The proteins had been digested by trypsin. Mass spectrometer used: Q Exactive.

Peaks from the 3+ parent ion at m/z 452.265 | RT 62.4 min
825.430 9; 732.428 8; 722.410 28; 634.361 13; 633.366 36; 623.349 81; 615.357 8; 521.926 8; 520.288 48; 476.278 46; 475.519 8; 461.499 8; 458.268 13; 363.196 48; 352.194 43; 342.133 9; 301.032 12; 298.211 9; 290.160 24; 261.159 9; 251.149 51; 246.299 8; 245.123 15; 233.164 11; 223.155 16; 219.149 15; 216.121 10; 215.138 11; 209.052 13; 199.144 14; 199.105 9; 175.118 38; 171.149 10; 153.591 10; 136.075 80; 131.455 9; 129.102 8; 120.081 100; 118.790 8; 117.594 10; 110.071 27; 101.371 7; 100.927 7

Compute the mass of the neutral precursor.
1353.773 Da; that is (m/z − 1.00728) times 3.

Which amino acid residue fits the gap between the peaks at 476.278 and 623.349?
The gap comes to 147.071. The residue that fits is phenylalanine (F), residue mass 147.068.

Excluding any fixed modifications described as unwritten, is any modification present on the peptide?
No reportable modification.

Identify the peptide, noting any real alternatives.
HLTPAIVFLTSR (prob. 99%)

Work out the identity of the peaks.
imm(H) (110.071) | imm(F) (120.081) | y1+ (175.118) | internal TP (199.105) | internal LT (215.138) | b4-H2O++ (216.121) | a2+ (223.155) | internal FL-CO (233.164) | y2-NH3+ (245.123) | b2+ (251.149) | internal FL (261.159) | b3+ (352.194) | y3+ (363.196) | y4-H2O+ (458.268) | y4+ (476.278) | b5+ (520.288) | b6-H2O+ (615.357) | y5+ (623.349) | b6+ (633.366) | y6+ (722.410) | b7+ (732.428)

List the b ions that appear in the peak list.
b2, b3, b5, b6 and b7.

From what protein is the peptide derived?
Putative Helicase (C-terminal) (NITMOv2_2415, A0A0K2GCZ6), residues 18 to 29.

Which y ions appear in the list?
y1, y3, y4, y5 and y6.

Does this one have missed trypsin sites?
No site was missed.